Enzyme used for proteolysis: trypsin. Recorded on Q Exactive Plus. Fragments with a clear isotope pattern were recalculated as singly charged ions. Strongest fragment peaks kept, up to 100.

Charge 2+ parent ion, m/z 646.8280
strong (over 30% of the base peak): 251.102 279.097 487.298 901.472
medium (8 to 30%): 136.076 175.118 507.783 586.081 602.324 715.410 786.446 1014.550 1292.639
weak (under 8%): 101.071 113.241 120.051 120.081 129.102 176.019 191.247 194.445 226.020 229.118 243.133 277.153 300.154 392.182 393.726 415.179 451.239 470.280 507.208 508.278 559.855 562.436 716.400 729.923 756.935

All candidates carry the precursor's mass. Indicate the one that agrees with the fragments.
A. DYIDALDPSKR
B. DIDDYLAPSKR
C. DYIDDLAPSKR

A = DYIDALDPSKR.

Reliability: 99%
Ions assigned: 487.298 [y(4)], 901.472 [y(8)], 251.102 [a(2)], 279.097 [b(2)], 1292.639 [prec], 786.446 [y(7)], 1014.550 [y(9)], 602.324 [y(5)], 715.410 [y(6)], 175.118 [y(1)], 136.076 [imm. Y], 507.783 [y(9)++], 451.239 [y(8)++], 300.154 [internal IDA], 229.118 [internal ID], 507.208 [b(4)], 393.726 [y(7)++], 415.179 [internal DALD], 392.182 [b(3)], 277.153 [internal YI]